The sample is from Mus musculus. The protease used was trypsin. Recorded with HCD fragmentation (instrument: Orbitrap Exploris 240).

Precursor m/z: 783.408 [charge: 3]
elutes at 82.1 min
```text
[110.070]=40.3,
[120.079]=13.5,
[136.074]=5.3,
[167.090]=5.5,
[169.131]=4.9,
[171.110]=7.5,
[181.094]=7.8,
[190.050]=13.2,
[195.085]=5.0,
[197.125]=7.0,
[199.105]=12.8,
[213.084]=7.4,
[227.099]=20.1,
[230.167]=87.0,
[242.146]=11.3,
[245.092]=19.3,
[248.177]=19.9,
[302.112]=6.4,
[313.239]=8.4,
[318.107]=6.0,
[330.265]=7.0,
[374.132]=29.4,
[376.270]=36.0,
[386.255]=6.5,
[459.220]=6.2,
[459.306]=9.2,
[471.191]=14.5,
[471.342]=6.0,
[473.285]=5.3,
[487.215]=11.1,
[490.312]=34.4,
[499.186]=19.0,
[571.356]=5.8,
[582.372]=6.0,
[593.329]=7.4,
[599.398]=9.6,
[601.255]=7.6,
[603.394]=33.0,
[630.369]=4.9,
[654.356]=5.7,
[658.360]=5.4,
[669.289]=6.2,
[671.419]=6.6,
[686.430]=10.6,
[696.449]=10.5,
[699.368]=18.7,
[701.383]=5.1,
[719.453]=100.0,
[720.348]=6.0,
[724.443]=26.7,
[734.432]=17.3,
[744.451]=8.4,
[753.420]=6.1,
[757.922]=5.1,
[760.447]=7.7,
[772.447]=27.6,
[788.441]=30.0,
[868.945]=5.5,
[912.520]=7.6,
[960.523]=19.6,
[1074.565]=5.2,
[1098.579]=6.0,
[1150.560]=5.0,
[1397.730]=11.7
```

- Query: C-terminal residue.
  Lysine (K)

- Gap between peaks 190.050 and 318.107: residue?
  Measured gap 128.057 versus residue mass 128.059: a match to glutamine (Q).

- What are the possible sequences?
  (ac)-M(ox)QLK(tmt)PM(ox)EINPEMLNK(tmt) (0.99)

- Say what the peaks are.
  190.050  b1
230.167  tag ion
318.107  b2
374.132  internal PM(ox)E
376.270  y1
473.285  y2-17
487.215  internal PM(ox)EI
490.312  y2
599.398  internal QLK(tmt)
601.255  internal PM(ox)EIN
603.394  y3
696.449  internal QLK(tmt)P
724.443  b4-64
734.432  y4
760.447  a4
788.441  b4
960.523  y6
1074.565  y7

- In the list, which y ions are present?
  y1, y2, y3, y4, y6 and y7.